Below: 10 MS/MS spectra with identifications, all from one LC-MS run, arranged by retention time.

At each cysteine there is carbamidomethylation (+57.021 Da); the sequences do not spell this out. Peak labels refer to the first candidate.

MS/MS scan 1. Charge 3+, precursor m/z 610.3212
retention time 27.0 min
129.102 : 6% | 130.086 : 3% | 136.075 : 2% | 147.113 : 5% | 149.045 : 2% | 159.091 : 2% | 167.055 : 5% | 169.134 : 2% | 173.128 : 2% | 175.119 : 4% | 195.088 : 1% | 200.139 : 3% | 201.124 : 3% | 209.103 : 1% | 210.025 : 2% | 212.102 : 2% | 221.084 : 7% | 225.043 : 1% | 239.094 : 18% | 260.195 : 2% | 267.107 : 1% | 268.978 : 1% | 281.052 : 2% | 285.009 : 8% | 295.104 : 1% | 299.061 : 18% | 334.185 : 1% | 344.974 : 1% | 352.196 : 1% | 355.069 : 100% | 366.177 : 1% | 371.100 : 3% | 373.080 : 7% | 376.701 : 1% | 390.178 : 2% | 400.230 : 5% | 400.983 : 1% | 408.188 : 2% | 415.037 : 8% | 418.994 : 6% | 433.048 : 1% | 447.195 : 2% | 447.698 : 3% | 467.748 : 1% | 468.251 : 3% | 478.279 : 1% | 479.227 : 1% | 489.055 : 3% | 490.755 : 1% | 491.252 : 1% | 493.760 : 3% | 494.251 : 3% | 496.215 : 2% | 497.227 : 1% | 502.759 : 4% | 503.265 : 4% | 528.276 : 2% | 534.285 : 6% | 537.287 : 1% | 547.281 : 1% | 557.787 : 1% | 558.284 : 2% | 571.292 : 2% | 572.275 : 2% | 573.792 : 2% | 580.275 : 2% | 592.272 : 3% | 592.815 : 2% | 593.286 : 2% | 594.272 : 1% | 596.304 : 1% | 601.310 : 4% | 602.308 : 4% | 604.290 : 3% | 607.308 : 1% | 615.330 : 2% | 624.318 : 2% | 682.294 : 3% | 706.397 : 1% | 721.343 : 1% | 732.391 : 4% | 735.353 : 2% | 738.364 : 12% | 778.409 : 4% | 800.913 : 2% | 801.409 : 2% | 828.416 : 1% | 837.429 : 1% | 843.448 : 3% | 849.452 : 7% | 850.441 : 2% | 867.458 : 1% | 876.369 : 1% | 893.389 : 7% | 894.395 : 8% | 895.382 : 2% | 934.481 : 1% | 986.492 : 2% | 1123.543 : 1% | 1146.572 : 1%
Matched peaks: {"129.102": "y1-H2O", "130.086": "y1-NH3", "147.113": "y1", "201.124": "a2", "212.102": "b4++", "260.195": "y2", "352.196": "y6-H2O++", "366.177": "b3", "490.755": "b9++", "491.252": "b9++ M+1", "493.760": "y9++", "503.265": "y4-H2O", "534.285": "y15+++", "596.304": "b12-H2O++", "607.308": "b6", "706.397": "b7", "732.391": "y14++", "778.409": "y7", "800.913": "y15++", "801.409": "y15++ M+1", "843.448": "b8", "849.452": "y8", "986.492": "y9"}
Peptide: VEHGALVHHAGTVTCLK (confidence 90%)
Chemical formula: C79H129N25O23S
Error: +0.2 ppm
Explained intensity: 17%
Measured neutral mass: 1827.942 Da
Further peaks fit a co-eluting peptide: WATHGEPNPVNSHPQR, 3+, precursor 609.63. Ions: y1 175.119, y3 400.230, y4 537.287, y5 624.318, b6 682.294, y6 738.364, y7 837.429, b8 893.389, y8 934.481

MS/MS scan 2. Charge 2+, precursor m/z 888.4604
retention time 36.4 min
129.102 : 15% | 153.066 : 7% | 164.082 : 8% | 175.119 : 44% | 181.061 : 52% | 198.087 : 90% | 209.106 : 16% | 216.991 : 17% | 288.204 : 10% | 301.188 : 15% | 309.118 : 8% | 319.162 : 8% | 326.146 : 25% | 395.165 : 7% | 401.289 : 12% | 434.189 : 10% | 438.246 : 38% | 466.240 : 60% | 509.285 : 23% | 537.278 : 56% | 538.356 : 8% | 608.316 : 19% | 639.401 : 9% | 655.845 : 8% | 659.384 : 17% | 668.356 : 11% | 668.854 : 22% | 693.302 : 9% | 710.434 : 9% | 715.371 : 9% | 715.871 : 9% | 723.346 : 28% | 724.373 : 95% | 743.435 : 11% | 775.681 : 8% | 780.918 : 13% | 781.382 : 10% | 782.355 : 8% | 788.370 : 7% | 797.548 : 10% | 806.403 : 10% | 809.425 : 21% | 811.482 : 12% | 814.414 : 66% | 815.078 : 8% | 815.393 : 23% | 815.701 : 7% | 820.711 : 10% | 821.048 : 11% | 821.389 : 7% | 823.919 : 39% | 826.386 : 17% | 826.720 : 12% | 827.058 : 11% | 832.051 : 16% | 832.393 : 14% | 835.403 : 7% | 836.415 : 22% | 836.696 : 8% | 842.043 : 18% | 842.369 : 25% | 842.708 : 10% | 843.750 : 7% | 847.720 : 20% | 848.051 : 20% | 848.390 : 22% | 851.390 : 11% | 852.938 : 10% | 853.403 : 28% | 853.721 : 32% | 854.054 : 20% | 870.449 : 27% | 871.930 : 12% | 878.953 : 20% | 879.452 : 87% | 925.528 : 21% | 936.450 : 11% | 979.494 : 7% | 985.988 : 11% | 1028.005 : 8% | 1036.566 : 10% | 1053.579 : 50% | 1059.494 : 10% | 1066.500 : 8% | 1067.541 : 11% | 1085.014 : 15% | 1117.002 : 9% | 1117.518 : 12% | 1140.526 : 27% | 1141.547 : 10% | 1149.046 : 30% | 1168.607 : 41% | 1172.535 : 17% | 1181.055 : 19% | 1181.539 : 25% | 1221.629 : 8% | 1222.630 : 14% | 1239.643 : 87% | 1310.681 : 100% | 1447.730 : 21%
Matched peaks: {"175.119": "y1", "198.087": "b3-H2O", "288.204": "y2", "395.165": "int(HAAD)", "401.289": "y3", "438.246": "a5", "466.240": "b5", "509.285": "a6", "537.278": "b6", "608.316": "b7", "639.401": "y5", "655.845": "y12++", "710.434": "y6", "715.371": "y13-H2O++", "715.871": "y13-NH3++", "723.346": "b8", "724.373": "y13++", "780.918": "y14++", "809.425": "y15++", "811.482": "y7", "851.390": "b9", "852.938": "y16++", "879.452": "prec-H2O++", "925.528": "y8", "1036.566": "y9-NH3", "1053.579": "y9", "1066.500": "b11", "1168.607": "y10", "1221.629": "y11-H2O", "1222.630": "y11-NH3", "1239.643": "y11", "1310.681": "y12", "1447.730": "y13"}
Peptide: ASGLHAADQNTATHLIR (confidence 99%)
Chemical formula: C74H122N26O25
Error: -0.7 ppm
Explained intensity: 49%
Measured neutral mass: 1774.906 Da

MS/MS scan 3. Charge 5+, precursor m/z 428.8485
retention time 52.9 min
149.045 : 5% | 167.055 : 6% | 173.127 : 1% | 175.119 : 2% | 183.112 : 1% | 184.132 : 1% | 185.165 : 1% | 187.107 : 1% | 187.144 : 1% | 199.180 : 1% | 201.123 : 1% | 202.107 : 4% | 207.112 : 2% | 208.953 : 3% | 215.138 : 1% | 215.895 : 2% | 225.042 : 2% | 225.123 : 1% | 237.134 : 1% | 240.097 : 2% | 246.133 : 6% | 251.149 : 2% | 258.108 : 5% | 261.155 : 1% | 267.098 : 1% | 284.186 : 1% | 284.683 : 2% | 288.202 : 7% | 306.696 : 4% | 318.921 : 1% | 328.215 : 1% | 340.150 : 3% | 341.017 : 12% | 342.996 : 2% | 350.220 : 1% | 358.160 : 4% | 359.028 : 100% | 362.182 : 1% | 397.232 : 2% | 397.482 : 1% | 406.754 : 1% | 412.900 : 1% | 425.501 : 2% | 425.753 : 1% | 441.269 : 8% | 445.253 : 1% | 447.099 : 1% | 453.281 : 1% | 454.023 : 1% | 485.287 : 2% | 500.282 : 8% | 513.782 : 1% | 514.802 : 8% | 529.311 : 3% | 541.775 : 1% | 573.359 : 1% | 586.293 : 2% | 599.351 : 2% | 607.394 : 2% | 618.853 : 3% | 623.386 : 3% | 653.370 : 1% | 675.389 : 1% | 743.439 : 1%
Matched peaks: {"261.155": "y2", "412.900": "y11+++", "445.253": "y8++", "513.782": "y9++", "529.311": "y14+++", "618.853": "y11++", "653.370": "y6", "675.389": "y12++"}
Peptide: NDVILHVLPLHHVHGVVNK (confidence 90%)
Chemical formula: C98H158N30O24
Error: -0.2 ppm
Explained intensity: 5%
Measured neutral mass: 2139.206 Da

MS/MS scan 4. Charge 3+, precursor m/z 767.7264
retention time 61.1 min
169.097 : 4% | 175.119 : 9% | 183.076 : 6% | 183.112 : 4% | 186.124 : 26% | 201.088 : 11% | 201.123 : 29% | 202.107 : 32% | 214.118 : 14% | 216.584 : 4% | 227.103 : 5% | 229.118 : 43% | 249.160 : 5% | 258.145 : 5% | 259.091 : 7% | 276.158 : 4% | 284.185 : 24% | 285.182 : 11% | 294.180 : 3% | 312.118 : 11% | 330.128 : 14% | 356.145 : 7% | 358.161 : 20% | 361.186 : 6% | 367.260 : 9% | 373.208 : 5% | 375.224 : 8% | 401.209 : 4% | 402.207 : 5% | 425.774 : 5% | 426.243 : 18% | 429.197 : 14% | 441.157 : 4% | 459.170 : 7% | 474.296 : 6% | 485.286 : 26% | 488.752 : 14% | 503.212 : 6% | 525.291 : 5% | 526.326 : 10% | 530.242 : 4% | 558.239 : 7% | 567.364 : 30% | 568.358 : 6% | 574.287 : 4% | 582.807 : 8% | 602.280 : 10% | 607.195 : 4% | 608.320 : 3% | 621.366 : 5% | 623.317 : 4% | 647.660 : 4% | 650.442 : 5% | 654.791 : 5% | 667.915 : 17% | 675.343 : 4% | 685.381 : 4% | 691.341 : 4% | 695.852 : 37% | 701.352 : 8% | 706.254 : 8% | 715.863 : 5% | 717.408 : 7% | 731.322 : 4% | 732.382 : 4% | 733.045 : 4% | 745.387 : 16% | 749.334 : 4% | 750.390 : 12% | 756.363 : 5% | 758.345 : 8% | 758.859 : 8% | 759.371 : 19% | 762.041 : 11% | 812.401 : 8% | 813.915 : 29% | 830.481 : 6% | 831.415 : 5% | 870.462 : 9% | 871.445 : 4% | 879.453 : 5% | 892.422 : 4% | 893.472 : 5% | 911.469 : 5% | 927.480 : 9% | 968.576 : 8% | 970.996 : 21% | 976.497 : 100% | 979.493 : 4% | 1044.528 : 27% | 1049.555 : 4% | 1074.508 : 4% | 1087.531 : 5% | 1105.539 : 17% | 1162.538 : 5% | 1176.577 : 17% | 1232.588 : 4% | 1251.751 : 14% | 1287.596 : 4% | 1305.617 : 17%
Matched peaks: {"175.119": "y1", "186.124": "a2", "214.118": "b2", "361.186": "b3", "525.291": "y9++", "574.287": "y10-NH3++", "582.807": "y10++", "647.660": "y17+++", "675.343": "b6", "695.852": "y12++", "745.387": "y13++", "762.041": "prec-NH3+++", "812.401": "b7", "813.915": "y14++", "870.462": "y15++", "893.472": "y8", "911.469": "b8", "927.480": "y16++", "970.996": "y17++", "1044.528": "y18++"}
Peptide: NVFSNLHVPEDRPGWHGAIR (confidence 99%)
Chemical formula: C103H153N33O28
Error: +0.5 ppm
Explained intensity: 24%
Measured neutral mass: 2300.157 Da
Further peaks fit a co-eluting peptide: VEEAEPEEFVVEK, 2+, precursor 767.37. Ions: b2 229.118, b3 358.161, y3 375.224, b4 429.197, b5 558.239, y8 976.497, y9 1105.539, y10 1176.577, y11 1305.617

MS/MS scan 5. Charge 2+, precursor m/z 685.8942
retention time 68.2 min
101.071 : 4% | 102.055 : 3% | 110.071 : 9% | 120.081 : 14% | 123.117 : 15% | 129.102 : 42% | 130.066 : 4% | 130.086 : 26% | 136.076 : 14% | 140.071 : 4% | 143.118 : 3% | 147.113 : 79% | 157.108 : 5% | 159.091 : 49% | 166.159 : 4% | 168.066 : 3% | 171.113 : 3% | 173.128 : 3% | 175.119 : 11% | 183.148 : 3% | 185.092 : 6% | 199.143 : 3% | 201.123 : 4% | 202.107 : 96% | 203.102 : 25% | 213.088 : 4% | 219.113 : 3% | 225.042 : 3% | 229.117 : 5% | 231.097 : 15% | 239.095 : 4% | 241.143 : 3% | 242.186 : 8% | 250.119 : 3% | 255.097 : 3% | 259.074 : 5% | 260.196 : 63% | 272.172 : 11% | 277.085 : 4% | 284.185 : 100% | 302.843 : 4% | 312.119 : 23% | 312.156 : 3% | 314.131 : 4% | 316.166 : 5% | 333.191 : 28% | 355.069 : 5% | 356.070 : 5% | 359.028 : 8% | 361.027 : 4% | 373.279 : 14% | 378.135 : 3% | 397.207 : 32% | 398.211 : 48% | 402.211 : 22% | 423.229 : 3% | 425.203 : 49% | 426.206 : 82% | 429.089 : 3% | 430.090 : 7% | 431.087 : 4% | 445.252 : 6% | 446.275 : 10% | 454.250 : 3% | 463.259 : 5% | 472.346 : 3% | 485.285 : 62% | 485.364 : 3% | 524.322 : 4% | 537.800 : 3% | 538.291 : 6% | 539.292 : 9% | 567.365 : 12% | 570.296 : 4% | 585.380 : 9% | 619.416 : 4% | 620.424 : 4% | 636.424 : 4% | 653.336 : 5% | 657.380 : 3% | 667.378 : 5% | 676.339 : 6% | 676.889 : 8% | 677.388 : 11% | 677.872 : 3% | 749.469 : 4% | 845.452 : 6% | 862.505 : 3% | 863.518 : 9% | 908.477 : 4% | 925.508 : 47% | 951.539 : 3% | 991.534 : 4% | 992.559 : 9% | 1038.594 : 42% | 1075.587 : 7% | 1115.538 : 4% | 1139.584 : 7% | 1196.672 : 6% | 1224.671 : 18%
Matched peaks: {"129.102": "y1-H2O", "130.086": "y1-NH3", "147.113": "y1", "159.091": "immonium W", "316.166": "y2-NH3", "333.191": "y2", "446.275": "y3", "454.250": "b9-H2O++", "463.259": "b9++", "636.424": "b6", "676.889": "prec-H2O++", "677.388": "prec-H2O++ M+1", "908.477": "b9-NH3", "925.508": "b9", "1038.594": "b10", "1196.672": "y11-H2O", "1224.671": "b11"}
Peptide: RPGVLLSSDLWK (confidence 90%)
Chemical formula: C63H103N17O17
Error: +1.5 ppm
Explained intensity: 28%
Measured neutral mass: 1369.774 Da
Further peaks fit a co-eluting peptide: TEM[Oxidation]ENEFVLIK, 2+, precursor 684.84. Ions: b2 231.097, y2 260.196, y3 373.279, b3 378.135, y4 472.346, y5 619.416, y7 862.505

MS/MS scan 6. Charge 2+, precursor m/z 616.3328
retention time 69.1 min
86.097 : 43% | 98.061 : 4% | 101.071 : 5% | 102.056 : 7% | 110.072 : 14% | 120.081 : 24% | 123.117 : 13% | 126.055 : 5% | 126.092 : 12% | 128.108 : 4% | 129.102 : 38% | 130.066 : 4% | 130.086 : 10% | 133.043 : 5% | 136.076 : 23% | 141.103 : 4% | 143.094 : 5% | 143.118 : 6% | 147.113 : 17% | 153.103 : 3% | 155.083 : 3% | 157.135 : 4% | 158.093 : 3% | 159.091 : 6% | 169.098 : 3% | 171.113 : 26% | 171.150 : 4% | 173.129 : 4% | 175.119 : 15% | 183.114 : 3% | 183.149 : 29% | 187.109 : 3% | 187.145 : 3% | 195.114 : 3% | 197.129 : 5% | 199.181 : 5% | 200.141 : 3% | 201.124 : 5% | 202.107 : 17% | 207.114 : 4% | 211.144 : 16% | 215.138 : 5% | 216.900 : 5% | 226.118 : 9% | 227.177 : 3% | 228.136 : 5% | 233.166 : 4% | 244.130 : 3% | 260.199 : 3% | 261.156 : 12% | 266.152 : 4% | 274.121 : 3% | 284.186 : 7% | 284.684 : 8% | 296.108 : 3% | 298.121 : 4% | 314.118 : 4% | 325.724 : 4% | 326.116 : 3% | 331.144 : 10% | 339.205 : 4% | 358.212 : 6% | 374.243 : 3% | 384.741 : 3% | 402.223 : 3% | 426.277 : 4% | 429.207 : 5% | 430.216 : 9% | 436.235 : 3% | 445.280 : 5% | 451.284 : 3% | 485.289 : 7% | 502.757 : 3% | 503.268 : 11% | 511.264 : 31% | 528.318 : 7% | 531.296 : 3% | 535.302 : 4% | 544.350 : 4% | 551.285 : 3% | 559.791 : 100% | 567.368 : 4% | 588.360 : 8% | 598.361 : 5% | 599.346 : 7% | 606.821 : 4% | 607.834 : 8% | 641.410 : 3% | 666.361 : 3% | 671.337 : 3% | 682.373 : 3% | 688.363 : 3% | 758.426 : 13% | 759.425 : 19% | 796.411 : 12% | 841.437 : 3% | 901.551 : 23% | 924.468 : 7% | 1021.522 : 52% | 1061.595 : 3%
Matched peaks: {"86.097": "immonium L/I", "101.071": "immonium Q", "120.081": "immonium F", "158.093": "y1-NH3", "175.119": "y1", "183.149": "a2", "211.144": "b2", "436.235": "y3", "502.757": "y8-NH3++", "511.264": "y8++", "535.302": "y4", "559.791": "y9++", "682.373": "y5", "796.411": "y6", "924.468": "y7", "1021.522": "y8"}
Peptide: LPPQNFVNFR (confidence 99%)
Chemical formula: C58H86N16O14
Error: +0.1 ppm
Explained intensity: 38%
Measured neutral mass: 1230.651 Da

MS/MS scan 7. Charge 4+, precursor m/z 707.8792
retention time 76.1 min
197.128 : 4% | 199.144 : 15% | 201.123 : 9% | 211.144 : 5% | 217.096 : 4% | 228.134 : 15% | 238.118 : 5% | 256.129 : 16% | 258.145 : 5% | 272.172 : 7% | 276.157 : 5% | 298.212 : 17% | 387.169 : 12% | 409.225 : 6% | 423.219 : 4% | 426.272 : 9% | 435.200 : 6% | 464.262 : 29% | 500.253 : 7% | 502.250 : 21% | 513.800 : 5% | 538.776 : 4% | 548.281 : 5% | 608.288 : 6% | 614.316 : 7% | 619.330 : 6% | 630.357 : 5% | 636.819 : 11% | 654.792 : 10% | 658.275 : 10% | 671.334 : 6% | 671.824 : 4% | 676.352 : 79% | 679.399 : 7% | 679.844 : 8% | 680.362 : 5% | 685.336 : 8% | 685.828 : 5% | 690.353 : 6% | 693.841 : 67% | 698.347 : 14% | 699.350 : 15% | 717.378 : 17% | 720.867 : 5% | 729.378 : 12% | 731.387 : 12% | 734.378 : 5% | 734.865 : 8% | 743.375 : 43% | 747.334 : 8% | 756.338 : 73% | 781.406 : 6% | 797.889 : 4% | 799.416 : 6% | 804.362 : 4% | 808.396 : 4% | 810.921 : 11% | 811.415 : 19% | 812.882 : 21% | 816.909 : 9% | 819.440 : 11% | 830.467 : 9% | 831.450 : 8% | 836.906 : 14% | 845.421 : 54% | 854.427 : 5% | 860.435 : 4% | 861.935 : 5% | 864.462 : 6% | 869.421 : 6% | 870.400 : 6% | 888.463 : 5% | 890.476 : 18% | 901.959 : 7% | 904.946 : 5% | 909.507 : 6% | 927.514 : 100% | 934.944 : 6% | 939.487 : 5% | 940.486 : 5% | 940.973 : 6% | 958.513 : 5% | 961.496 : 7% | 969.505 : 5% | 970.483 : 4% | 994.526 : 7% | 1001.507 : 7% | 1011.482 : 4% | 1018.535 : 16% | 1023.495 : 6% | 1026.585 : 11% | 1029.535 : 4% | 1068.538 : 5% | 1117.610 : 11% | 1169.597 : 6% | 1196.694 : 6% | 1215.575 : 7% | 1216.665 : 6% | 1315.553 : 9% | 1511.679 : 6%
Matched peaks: {"258.145": "y2-H2O", "276.157": "y2", "423.219": "b7++", "426.272": "int(PLSK)", "464.262": "y8++", "502.250": "y4", "513.800": "y9++", "636.819": "b11++", "685.336": "b12-NH3++", "690.353": "b6-H2O", "693.841": "b12++", "717.378": "y6", "734.378": "b13-H2O++", "734.865": "b13-NH3++", "743.375": "b13++", "808.396": "b14-NH3++", "816.909": "b14++", "830.467": "y7", "836.906": "b15-NH3++", "845.421": "b7", "901.959": "b16++", "909.507": "y8-H2O", "927.514": "y8", "940.486": "b8-H2O", "958.513": "b8", "1026.585": "y9", "1029.535": "b9", "1196.694": "y11"}
Peptide: TELHLNHLAENNVFGIVPLSKPEEK (confidence 99%)
Chemical formula: C127H202N34O39
Error: +0.3 ppm
Explained intensity: 40%
Measured neutral mass: 2827.488 Da
Further peaks fit a co-eluting peptide: VVVVQAISALCQK, 2+, precursor 707.91. Ions: b2 199.144, b3 298.212, y3 435.200, y7 819.440, y8 890.476, y9 1018.535, y10 1117.610, y11 1216.665

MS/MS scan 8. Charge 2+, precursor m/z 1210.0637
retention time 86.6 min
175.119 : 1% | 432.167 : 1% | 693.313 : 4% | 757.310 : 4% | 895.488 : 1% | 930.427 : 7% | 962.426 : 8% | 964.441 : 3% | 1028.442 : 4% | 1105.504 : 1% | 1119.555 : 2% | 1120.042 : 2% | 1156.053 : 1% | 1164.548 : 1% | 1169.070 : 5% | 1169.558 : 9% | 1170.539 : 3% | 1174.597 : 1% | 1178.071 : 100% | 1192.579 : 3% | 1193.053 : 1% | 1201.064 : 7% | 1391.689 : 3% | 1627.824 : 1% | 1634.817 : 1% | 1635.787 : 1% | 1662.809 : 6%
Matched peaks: {"175.119": "y1", "693.313": "y6-CH4SO", "757.310": "y6", "895.488": "b9", "930.427": "y16-CH4SO++", "962.426": "y16++", "964.441": "y8-CH4SO", "1028.442": "y8", "1201.064": "prec-H2O++", "1391.689": "b13", "1634.817": "a15", "1662.809": "b15"}
Peptide: LPIGDVATQYFADRDM[Oxidation]FCAGR (confidence 90%)
Chemical formula: C105H159N29O33S2
Error: +1.3 ppm
Explained intensity: 27%
Measured neutral mass: 2418.113 Da

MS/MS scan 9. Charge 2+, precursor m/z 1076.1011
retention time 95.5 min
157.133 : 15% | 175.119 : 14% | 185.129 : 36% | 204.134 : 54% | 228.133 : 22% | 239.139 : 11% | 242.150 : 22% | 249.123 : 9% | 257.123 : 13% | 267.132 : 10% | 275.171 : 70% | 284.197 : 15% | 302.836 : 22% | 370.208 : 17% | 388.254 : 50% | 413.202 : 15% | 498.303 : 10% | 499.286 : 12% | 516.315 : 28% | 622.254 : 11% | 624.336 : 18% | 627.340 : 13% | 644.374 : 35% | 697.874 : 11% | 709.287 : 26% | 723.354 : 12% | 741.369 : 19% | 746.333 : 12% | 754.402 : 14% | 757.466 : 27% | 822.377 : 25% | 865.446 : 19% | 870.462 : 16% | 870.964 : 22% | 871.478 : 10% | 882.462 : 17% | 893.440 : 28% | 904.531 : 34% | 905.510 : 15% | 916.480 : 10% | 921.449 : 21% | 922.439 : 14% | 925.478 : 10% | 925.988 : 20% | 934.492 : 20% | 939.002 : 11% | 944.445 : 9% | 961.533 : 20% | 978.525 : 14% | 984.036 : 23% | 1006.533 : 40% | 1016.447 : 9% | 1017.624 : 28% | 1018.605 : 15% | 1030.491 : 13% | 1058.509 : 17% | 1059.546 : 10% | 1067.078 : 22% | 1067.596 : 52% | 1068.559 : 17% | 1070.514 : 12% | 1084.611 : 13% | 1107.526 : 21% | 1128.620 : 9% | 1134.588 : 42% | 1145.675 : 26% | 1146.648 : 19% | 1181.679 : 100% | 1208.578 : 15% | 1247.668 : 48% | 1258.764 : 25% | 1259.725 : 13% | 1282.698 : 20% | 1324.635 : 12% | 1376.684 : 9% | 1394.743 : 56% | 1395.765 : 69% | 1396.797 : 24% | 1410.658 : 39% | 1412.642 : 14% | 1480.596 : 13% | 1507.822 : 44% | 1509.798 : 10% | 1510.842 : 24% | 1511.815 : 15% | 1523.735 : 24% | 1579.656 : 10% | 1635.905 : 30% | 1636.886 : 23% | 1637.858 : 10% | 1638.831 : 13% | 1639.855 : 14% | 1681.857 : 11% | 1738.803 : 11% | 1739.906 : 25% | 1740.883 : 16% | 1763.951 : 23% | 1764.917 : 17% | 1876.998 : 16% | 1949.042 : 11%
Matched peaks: {"157.133": "a2", "185.129": "b2", "204.134": "y2", "228.133": "int(VQ)", "242.150": "int(LQ)", "257.123": "int(QQ)", "275.171": "y3", "284.197": "b3", "370.208": "int(LQQ)", "388.254": "y4", "499.286": "y5-NH3", "516.315": "y5", "624.336": "b11++", "627.340": "y6-NH3", "644.374": "y6", "697.874": "b12++", "754.402": "b13++", "757.466": "y7", "870.462": "y15++", "870.964": "y15++ M+1", "882.462": "b15++", "893.440": "b8", "904.531": "y8", "925.988": "y16-NH3++", "934.492": "y16++", "939.002": "b16++", "984.036": "y17++", "1006.533": "b9", "1017.624": "y9", "1067.078": "prec-H2O++", "1067.596": "prec-NH3++", "1128.620": "y10-NH3", "1134.588": "b10", "1145.675": "y10", "1247.668": "b11", "1258.764": "y11", "1394.743": "b12", "1507.822": "b13", "1510.842": "y13", "1635.905": "b14", "1763.951": "b15", "1876.998": "b16", "1949.042": "y17-H2O"}
Peptide: ALVQTQDHLQLFLQQLAGK (confidence 99%)
Chemical formula: C97H159N27O28
Error: +1.3 ppm
Explained intensity: 53%
Measured neutral mass: 2150.188 Da

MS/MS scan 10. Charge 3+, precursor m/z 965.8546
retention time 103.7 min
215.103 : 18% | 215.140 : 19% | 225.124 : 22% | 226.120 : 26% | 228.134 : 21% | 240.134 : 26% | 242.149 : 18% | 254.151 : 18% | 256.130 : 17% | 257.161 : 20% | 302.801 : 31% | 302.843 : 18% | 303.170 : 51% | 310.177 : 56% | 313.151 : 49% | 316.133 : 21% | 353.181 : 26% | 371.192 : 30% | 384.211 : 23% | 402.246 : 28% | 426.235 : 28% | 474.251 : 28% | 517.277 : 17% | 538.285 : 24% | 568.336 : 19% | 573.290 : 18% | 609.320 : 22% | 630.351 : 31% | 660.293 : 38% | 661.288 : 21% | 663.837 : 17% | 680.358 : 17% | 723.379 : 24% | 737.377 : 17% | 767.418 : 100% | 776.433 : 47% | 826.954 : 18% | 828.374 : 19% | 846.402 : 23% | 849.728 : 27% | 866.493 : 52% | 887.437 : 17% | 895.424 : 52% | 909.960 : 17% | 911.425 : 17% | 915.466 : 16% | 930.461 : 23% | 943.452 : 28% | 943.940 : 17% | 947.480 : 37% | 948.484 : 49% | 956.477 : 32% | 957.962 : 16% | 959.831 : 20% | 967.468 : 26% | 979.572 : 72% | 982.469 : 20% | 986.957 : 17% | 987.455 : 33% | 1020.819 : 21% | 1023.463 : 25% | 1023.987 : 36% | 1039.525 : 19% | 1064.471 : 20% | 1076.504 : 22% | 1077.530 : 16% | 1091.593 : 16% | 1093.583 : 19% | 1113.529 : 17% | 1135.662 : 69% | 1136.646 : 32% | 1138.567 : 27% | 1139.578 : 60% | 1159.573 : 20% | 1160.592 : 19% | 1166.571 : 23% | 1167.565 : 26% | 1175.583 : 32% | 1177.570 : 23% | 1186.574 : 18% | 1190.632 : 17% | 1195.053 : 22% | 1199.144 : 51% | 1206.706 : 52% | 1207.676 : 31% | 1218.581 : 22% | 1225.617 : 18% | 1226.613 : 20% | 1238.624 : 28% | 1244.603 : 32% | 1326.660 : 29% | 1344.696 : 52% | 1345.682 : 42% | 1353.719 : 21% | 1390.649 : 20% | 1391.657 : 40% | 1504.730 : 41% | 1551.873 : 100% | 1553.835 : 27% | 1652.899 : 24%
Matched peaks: {"215.140": "a2", "225.124": "b2-H2O", "228.134": "int(AGV)", "353.181": "b3-H2O", "371.192": "b3", "384.211": "y6++", "402.246": "y3", "517.277": "y4", "568.336": "y10++", "630.351": "y5", "663.837": "b12-H2O++", "767.418": "y6", "776.433": "y14++", "826.954": "y15++", "866.493": "y7", "915.466": "b8", "959.831": "prec-H2O+++", "979.572": "y8", "1113.529": "b10-NH3", "1135.662": "y10", "1190.632": "y22-NH3++", "1199.144": "y22++", "1206.706": "y11", "1225.617": "b11-H2O", "1226.613": "b11-NH3", "1238.624": "b23-H2O++", "1326.660": "b12-H2O", "1344.696": "b12", "1551.873": "y14", "1652.899": "y15"}
Peptide: ELQKPDGFQSLTPTFAGVLVHIDNLR (confidence 99%)
Chemical formula: C131H207N35O39
Error: +4.5 ppm
Explained intensity: 36%
Measured neutral mass: 2894.542 Da

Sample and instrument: The sample derives from Mus musculus. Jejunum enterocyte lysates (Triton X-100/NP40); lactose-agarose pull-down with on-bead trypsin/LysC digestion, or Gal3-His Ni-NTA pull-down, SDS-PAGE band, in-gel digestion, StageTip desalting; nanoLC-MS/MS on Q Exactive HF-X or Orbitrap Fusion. Conditions of this sample: strain: C57BL/6; material: jejunum enterocytes. The digestion used trypsin. Acquired with HCD fragmentation.